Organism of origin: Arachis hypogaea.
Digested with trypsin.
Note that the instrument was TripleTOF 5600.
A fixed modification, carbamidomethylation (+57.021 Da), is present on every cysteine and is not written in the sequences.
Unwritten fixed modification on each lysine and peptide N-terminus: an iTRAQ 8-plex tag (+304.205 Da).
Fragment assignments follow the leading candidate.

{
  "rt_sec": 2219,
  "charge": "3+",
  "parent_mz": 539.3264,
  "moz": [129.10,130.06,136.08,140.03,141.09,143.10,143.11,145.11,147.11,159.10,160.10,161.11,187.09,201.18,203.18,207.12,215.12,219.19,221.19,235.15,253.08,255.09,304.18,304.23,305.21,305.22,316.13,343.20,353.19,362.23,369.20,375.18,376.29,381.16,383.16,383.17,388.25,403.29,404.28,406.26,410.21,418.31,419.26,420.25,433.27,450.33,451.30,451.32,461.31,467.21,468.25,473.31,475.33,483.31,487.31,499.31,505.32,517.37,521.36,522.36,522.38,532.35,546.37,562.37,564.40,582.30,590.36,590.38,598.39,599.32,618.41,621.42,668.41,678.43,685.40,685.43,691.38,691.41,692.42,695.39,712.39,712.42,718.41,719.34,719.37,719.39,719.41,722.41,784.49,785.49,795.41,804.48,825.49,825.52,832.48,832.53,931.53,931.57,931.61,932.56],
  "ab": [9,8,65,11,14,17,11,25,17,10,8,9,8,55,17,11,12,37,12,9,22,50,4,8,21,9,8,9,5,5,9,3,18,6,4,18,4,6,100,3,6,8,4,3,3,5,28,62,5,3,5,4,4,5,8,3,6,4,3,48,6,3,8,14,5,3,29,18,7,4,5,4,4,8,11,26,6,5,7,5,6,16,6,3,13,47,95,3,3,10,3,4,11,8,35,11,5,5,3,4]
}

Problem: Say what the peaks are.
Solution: {"Y immonium": 136.08, "a1": 376.29, "b1": 404.28, "y1": 451.32, "y2-NH3": 505.32, "y2": 522.36, "a2": 562.37, "b2": 590.36, "y3-NH3": 668.41, "y3": 685.43, "a3": 691.41, "b3": 719.41, "y4": 784.49, "b4": 832.48, "b5": 931.57}

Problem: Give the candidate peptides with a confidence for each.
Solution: VWEIVYAK, 99%

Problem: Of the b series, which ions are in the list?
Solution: b1, b2, b3, b4 and b5.

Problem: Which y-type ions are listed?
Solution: y1, y2, y3 and y4.

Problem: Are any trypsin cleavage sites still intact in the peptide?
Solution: Zero missed sites.